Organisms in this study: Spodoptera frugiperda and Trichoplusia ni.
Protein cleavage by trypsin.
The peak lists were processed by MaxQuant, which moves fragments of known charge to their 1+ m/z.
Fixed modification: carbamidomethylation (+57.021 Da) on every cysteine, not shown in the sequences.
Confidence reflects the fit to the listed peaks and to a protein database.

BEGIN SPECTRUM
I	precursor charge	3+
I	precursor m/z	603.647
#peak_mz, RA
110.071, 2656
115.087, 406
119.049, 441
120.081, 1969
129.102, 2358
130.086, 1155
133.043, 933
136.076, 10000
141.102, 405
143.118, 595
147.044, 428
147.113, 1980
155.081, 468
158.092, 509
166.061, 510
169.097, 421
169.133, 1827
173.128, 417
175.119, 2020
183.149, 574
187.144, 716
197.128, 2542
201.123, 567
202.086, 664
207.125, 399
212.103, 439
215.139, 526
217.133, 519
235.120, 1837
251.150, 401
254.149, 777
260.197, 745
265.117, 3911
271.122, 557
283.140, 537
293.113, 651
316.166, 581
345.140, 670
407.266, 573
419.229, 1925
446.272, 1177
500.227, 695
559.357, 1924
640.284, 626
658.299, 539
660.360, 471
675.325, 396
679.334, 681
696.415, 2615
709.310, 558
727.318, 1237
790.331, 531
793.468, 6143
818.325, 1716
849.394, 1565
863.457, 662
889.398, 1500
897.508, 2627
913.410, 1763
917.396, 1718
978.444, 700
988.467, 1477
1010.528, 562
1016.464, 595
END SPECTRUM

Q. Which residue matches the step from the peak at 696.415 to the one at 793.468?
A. A gap of 97.053 fits proline (P), residue mass 97.053.

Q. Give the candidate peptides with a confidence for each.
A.
#1 MRPDGTCVVPHLTIGR - 0.99

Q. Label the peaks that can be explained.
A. 793.468 y7, 110.071 immonium H, 696.415 y6, 175.119 y1, 559.357 y5, 917.396 b8, 818.325 b7, 889.398 a8, 988.467 a9, 446.272 y4, 133.043 immonium C(cam), 500.227 b4, 640.284 b6-H2O, 1016.464 b9, 271.122 b2-NH3, 658.299 b6, 790.331 a7, 158.092 y1-NH3